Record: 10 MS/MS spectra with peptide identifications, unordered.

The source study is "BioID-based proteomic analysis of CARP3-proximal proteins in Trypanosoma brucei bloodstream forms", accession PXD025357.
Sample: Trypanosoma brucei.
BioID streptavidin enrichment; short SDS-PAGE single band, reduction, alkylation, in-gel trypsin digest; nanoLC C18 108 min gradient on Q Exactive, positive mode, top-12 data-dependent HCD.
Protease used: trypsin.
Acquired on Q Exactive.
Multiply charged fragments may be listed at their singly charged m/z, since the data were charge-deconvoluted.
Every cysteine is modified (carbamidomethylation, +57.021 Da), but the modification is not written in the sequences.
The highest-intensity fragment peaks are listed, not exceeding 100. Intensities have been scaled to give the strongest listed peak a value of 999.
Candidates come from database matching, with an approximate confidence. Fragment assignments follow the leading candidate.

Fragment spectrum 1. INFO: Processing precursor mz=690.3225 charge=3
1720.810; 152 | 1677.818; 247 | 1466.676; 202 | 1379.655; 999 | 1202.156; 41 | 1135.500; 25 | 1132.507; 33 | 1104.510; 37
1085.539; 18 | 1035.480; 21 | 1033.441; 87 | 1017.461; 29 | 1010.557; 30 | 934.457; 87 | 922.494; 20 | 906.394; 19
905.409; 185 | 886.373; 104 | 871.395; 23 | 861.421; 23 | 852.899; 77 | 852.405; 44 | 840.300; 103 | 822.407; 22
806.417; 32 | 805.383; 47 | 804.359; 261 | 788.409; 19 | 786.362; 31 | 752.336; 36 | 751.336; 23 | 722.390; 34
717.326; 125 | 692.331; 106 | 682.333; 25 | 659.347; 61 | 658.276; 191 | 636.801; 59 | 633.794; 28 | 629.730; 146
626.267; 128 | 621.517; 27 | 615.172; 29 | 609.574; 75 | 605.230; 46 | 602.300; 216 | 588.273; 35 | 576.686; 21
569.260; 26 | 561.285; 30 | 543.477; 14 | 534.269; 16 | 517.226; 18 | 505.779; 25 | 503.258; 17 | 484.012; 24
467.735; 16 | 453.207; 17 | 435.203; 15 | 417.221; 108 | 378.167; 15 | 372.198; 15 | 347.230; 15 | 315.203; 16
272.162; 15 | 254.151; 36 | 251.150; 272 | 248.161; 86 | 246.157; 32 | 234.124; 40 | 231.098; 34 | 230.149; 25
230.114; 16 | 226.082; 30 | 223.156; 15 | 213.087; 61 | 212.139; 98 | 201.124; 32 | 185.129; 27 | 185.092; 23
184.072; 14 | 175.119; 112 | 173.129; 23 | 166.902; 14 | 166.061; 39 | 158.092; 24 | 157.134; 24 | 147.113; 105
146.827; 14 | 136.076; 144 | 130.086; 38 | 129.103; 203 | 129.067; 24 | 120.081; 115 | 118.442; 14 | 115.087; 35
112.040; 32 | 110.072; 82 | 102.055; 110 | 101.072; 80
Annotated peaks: 175.12 y1; 417.22 y4; 602.30 y6; 717.33 y7; 804.36 y8; 905.41 y9; 453.21 y9++; 1135.50 y11; 251.15 b2; 534.27 b5; 692.33 b7; 934.46 b9; 467.74 b9++; 158.09 y1-NH3; 223.16 a2; 230.11 int. ATG; 254.15 int. TGL-H2O; 272.16 int. TGL; 101.07 immonium Q; 102.06 immonium E; 110.07 immonium H
Sequence: LHPDATGLETETSDGQGGQR 99%
PTMs: none | Cleavages seen: 10 of 19 | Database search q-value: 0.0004 | Residues whose order the peaks leave open: L1-H2, P3-A5, T6-G7, L8-E9, T10-E11, G15-Q16, G17-Q19

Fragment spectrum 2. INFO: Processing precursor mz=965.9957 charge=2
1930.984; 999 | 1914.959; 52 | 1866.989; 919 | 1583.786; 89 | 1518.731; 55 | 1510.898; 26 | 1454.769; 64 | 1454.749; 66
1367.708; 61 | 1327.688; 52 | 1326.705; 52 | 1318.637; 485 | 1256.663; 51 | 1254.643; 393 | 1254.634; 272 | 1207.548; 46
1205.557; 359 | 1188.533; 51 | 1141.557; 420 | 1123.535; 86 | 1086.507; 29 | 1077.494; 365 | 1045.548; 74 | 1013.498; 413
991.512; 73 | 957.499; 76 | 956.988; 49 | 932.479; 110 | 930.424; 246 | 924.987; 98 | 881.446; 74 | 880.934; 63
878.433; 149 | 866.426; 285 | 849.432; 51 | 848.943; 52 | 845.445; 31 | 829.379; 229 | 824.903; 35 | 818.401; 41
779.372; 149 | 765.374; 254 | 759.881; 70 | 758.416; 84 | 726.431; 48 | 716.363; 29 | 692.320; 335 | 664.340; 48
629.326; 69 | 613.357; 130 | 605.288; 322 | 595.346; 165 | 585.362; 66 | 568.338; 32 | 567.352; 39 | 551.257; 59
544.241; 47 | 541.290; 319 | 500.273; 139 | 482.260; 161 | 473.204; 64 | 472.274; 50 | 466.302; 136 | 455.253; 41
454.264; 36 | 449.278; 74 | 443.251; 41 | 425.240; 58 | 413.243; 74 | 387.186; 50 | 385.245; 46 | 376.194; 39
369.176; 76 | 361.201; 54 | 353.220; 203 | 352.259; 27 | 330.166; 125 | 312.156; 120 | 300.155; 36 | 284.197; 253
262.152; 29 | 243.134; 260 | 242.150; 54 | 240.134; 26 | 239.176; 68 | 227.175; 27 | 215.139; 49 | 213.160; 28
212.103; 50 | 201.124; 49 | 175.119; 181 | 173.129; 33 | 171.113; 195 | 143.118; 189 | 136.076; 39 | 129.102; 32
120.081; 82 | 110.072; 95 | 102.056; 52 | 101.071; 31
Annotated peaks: 175.12 y1; 361.20 y2; 605.29 y4; 692.32 y5; 829.38 y6; 930.42 y7; 1077.49 y8; 1205.56 y9; 1318.64 y10; 716.36 y11++; 759.88 y12++; 171.11 b2; 284.20 b3; 413.24 b4; 500.27 b5; 613.36 b6; 1326.71 b12; 541.29 y4-CH4SO; 866.43 y7-CH4SO; 1013.50 y8-CH4SO; 1141.56 y9-CH4SO; 1188.53 y9-NH3; 1254.64 y10-CH4SO; 1454.75 y12-CH4SO; 482.26 b5-H2O; 595.35 b6-H2O; 143.12 a2; 385.25 a4; 472.27 a5; 585.36 a6; 956.99 p-H2O++; 1930.98 p; 312.16 int. LES-H2O; 330.17 int. LES; 443.25 int. ILES; 101.07 immonium Q; 102.06 immonium E; 110.07 immonium H; 120.08 immonium F
Sequence: GILESILQFTHSPM(ox)WR 99%
PTMs: oxidation on M14 | Cleavages seen: 13 of 15 | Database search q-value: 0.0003 | Residues whose order the peaks leave open: G1-I2, P13-M14

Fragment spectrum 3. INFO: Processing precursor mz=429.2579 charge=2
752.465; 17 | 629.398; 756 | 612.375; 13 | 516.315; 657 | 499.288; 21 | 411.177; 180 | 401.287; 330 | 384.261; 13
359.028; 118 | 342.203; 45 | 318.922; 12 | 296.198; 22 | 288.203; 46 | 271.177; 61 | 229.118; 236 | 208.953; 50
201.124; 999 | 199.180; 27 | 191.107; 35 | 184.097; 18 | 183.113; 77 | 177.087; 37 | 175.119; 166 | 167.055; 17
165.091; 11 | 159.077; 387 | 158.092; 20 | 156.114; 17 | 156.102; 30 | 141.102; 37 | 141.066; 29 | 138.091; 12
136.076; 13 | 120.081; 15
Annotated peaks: 175.12 y1; 288.20 y2; 401.29 y3; 516.32 y4; 629.40 y5; 229.12 b2; 342.20 b3; 158.09 y1-NH3; 271.18 y2-NH3; 384.26 y3-NH3; 499.29 y4-NH3; 612.38 y5-NH3; 201.12 a2
Sequence: DLIDILR 99%
PTMs: none | Cleavages seen: 5 of 6 | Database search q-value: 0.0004 | Residues whose order the peaks leave open: D1-L2

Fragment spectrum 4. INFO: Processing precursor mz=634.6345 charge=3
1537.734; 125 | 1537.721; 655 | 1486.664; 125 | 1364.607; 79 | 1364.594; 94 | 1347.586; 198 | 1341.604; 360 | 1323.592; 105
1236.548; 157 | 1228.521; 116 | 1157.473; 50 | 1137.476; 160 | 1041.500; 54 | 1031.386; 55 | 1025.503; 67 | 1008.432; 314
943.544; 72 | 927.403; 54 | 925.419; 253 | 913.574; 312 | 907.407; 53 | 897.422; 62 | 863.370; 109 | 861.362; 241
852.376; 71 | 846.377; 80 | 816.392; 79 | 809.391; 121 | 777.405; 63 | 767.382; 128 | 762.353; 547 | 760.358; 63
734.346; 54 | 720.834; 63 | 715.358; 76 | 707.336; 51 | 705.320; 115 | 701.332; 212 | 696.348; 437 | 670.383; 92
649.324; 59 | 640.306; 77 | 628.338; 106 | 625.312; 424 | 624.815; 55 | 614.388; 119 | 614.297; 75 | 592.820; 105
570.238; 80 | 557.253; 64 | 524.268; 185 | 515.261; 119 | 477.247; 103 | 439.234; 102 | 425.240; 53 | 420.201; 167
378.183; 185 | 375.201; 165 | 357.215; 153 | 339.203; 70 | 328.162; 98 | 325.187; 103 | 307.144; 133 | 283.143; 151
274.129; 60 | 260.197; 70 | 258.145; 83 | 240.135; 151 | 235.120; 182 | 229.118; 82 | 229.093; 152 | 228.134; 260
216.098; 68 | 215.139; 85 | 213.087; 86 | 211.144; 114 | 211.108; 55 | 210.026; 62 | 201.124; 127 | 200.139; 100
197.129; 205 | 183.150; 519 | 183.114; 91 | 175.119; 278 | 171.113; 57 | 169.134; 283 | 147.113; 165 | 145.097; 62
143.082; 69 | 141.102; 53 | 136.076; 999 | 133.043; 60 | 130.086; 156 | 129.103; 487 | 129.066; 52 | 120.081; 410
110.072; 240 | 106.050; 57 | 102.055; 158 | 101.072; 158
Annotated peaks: 175.12 y1; 477.25 y4; 614.30 y5; 701.33 y6; 861.36 y7; 1008.43 y8; 1137.48 y9; 1236.55 y10; 1364.61 y11; 846.38 y14++; 211.14 b2; 325.19 b3; 439.23 b4; 1347.59 y11-NH3; 649.32 b6-NH3; 183.15 a2; 328.16 int. NNV; 101.07 immonium Q; 102.06 immonium E; 110.07 immonium H; 120.08 immonium F; 133.04 immonium C(cam)
Sequence: PLNNVQVEFCSHNSTR 99%
PTMs: only the fixed ones | Cleavages seen: 12 of 15 | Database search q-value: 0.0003 | Residues whose order the peaks leave open: P1-L2, N13-T15

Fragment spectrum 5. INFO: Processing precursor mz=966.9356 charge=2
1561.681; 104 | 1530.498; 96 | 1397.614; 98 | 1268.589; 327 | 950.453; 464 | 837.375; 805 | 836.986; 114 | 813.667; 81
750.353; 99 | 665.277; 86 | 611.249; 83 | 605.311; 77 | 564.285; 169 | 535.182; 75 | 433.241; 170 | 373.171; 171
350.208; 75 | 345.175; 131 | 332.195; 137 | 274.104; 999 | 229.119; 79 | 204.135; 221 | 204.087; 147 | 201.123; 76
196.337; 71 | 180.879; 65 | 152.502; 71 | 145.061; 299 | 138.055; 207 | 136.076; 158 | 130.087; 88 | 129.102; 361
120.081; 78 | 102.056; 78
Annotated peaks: 204.14 y2; 332.20 y4; 433.24 y5; 564.29 y6; 750.35 y8; 837.38 y9; 950.45 y10; 1268.59 y13; 1397.61 y14; 145.06 b2; 274.10 b3; 373.17 b4; 665.28 b6; 129.10 y1-H2O; 130.09 y1-NH3; 345.18 a4; 201.12 int. IS; 229.12 int. EV; 102.06 immonium E; 120.08 immonium F; 136.08 immonium Y
Sequence: SGEVYEGNFISGEMTGAGK 99%
PTMs: none | Cleavages seen: 12 of 18 | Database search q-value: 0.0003 | Residues whose order the peaks leave open: S1-G2, G7-F9, G12-E13, G16-A17, G18-K19

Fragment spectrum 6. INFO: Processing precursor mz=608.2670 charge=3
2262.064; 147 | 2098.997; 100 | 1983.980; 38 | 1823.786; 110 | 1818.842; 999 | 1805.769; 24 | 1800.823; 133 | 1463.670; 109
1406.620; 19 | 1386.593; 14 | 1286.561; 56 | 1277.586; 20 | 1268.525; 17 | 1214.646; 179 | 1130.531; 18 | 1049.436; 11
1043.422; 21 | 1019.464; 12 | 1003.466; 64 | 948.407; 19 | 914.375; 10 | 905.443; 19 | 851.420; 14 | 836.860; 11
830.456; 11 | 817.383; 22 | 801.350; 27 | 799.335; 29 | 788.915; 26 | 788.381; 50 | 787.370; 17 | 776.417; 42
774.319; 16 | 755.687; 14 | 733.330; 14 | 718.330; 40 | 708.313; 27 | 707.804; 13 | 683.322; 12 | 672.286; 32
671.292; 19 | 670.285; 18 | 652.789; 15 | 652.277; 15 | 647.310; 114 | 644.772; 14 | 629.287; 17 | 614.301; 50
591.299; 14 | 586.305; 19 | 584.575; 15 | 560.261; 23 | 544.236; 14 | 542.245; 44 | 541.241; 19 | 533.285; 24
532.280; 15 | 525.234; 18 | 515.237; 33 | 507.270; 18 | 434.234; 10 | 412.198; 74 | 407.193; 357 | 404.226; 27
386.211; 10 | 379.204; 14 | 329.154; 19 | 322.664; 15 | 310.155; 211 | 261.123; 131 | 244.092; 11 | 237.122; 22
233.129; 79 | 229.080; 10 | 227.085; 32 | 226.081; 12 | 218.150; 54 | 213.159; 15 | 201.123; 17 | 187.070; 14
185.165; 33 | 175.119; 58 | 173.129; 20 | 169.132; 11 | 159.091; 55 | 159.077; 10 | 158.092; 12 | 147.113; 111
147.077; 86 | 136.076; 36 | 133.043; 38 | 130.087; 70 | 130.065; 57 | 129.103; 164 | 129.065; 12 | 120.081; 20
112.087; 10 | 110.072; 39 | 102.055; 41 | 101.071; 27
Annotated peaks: 175.12 y1; 507.27 y4; 322.66 y5++; 788.38 y7; 948.41 y8; 525.23 y9++; 329.15 b3; 515.24 b4; 614.30 b5; 158.09 y1-NH3; 110.07 immonium H; 112.09 immonium R-NH3; 120.08 immonium F; 133.04 immonium C(cam); 159.09 immonium W
Sequence: RGDWVCTCGSHNFAR 90%
PTMs: only the fixed ones | Cleavages seen: 9 of 14 | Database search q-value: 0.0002 | Residues whose order the peaks leave open: R1-D3, G9-S10, N12-A14

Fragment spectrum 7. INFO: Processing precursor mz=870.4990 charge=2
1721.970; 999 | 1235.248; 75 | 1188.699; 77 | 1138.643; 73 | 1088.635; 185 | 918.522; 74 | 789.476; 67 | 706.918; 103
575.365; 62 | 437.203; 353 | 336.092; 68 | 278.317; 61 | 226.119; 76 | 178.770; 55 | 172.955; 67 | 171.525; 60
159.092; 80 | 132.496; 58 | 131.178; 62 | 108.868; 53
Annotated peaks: 789.48 y7; 918.52 y8; 1088.64 y10; 226.12 b2; 437.20 b4-NH3
Sequence: QPLDVVAVESILSTLR 90%
PTMs: none | Cleavages seen: 4 of 15 | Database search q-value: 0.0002 | Residues whose order the peaks leave open: Q1-P2, L3-V6, A7-V8, S10-R16

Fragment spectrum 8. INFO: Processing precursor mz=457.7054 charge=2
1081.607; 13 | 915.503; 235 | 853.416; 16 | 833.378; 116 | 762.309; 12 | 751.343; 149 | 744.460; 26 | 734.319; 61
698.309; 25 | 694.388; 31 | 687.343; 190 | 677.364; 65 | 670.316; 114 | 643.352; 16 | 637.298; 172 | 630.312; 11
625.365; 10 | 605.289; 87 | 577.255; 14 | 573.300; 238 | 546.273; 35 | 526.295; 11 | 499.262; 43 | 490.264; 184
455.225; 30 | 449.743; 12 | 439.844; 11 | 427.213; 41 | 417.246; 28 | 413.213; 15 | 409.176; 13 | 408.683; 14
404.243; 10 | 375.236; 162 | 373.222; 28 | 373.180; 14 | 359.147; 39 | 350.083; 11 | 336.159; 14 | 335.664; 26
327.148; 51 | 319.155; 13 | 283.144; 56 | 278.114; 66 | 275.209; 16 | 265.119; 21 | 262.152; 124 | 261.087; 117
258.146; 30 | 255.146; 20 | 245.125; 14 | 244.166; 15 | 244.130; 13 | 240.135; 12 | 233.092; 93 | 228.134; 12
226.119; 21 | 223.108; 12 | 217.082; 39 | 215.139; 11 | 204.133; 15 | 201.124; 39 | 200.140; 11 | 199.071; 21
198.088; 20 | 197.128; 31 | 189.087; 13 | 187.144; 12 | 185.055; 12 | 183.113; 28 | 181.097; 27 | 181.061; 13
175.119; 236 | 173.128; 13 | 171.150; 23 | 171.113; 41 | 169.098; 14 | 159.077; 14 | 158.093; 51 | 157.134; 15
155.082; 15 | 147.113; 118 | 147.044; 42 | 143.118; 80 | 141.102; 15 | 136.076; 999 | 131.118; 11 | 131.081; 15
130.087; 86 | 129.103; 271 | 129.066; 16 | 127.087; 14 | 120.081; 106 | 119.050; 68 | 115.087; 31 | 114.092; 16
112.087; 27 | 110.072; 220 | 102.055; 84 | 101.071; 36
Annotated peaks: 175.12 y1; 262.15 y2; 375.24 y3; 490.26 y4; 637.30 y5; 319.16 y5++; 751.34 y6; 278.11 b2; 158.09 y1-NH3; 245.13 y2-NH3; 573.30 y5-CH4SO; 687.34 y6-CH4SO; 734.32 y6-NH3; 261.09 b2-NH3; 112.09 immonium R-NH3; 136.08 immonium Y
Sequence: YNM(ox)DLSR 99%
PTMs: oxidation on M3 | Cleavages seen: 6 of 6 | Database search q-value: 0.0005 | Residues whose order the peaks leave open: none

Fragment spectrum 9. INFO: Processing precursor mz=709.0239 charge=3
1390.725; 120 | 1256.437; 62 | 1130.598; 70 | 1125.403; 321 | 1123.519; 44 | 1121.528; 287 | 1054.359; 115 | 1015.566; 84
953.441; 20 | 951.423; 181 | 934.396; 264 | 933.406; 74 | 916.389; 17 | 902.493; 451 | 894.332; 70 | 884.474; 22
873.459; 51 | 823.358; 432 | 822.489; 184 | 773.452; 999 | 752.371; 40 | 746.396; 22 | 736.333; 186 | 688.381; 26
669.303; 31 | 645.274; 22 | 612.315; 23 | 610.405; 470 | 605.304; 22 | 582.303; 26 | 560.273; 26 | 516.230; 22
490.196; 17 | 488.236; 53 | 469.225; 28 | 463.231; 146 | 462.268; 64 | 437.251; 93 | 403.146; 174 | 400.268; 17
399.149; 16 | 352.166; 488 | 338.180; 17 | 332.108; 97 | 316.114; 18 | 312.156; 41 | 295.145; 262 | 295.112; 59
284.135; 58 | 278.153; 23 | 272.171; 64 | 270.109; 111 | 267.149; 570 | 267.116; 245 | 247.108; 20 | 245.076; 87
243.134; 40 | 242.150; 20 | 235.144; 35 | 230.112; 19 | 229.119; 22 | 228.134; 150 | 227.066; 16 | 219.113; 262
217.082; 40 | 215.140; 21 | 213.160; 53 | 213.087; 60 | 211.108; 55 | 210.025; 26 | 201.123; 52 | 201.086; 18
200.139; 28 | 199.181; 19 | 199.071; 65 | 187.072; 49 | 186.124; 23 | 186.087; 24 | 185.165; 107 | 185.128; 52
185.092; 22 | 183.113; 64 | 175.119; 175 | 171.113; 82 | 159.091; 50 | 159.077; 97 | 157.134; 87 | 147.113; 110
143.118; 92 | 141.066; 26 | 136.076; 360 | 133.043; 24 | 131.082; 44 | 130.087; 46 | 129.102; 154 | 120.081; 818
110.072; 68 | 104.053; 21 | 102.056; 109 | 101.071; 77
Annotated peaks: 175.12 y1; 272.17 y2; 400.27 y3; 610.41 y5; 822.49 y7; 1390.73 y13; 228.13 b2; 211.11 b2-NH3; 200.14 a2; 102.06 immonium E; 136.08 immonium Y
Sequence: LNYTENPDGEGLPDPIKPR 90%
PTMs: none | Cleavages seen: 7 of 18 | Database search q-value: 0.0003 | Residues whose order the peaks leave open: L1-N2, Y3-N6, P7-L12, P13-D14, P15-I16

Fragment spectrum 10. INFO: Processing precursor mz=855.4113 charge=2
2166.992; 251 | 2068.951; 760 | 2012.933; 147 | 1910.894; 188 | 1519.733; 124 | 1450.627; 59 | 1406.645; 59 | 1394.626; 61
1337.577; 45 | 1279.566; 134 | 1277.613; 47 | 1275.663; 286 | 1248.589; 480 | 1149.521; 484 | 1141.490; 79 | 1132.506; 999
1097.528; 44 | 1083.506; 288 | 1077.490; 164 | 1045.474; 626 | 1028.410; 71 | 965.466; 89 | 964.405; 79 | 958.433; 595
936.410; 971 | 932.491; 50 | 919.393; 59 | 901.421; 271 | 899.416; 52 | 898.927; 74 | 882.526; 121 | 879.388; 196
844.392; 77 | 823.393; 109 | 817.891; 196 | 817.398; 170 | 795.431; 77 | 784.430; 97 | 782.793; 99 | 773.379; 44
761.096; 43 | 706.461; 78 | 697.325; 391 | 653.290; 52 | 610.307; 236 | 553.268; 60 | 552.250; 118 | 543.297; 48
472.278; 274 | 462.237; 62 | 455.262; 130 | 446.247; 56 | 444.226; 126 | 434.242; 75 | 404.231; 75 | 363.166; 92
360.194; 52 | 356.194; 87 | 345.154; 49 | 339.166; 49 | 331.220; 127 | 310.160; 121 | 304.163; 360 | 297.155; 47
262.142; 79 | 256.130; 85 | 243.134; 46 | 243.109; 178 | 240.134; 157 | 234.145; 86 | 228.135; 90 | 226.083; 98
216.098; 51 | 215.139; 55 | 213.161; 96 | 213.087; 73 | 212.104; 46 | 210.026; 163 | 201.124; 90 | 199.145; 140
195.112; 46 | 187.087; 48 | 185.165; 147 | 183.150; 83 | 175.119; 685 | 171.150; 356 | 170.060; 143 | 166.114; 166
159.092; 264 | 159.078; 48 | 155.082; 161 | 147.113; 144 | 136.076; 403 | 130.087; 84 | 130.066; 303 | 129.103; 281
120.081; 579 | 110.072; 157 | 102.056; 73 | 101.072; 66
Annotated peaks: 175.12 y1; 304.16 y2; 653.29 y5; 879.39 y7; 936.41 y8; 1149.52 y10; 1248.59 y11; 159.08 b2; 363.17 b4; 462.24 b5; 817.89 y15-H2O++; 345.15 b4-H2O; 444.23 b5-H2O; 543.30 b6-H2O; 434.24 a5; 102.06 immonium E; 120.08 immonium F; 136.08 immonium Y
Sequence: GTFGVVNVGPEAYDER 98%
PTMs: none | Cleavages seen: 9 of 15 | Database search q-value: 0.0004 | Residues whose order the peaks leave open: G1-T2, F3-G4, N7-V8, P10-E11, A12-D14